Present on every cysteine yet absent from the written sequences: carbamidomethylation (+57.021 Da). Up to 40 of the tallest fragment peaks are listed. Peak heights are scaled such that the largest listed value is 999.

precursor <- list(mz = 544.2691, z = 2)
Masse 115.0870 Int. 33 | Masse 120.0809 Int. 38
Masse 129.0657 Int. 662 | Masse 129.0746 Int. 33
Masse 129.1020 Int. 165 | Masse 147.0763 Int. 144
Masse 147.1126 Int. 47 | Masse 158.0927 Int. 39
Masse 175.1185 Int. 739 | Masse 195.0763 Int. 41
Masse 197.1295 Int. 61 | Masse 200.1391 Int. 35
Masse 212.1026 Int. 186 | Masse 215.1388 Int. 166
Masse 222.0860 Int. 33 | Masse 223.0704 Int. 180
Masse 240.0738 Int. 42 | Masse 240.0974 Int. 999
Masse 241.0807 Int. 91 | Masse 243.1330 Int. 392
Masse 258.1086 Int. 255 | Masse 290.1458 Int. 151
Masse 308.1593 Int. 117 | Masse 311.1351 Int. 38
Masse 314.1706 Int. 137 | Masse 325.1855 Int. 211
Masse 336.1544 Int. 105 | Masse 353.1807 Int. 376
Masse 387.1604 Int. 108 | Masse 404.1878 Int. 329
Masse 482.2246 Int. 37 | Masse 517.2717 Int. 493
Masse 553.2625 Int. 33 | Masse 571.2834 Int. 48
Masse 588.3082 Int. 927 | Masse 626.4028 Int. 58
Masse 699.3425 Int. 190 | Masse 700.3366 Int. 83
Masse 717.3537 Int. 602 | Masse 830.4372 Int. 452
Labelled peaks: 175.1185: y1 +R, 290.1458: y2 +D, 404.1878: y3 +N, 517.2717: y4 +L, 588.3082: y5 +A, 717.3537: y6 +Q[+0.9840], 830.4372: y7 +L, 258.1086: b2 +EQ, 158.0927: y1-NH3, 387.1604: y3-NH3, 699.3425: y6-H2O, 240.0974: b2-H2O, 241.0807: b2-NH3, 353.1807: b3-H2O, 482.2246: b4-H2O, 553.2625: b5-H2O, 215.1388: internal-LQ[+0.9840]-CO, 243.1330: internal-LQ[+0.9840], 314.1706: internal-LQ[+0.9840]A
First choice: EQLQ[+0.9840]ALNDR, probability 0.99
Modifications: deamidation on Q4 | Formula: C44H74N14O18 | Theoretical neutral mass: 1086.5306 Da | Error: -6.3 ppm | From protein: Neurofilament heavy polypeptide (NEFH, P12036) | Location: 99-107

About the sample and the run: The biological material was derived from Homo sapiens. Protein cleavage by trypsin. Fragmentation technique: HCD.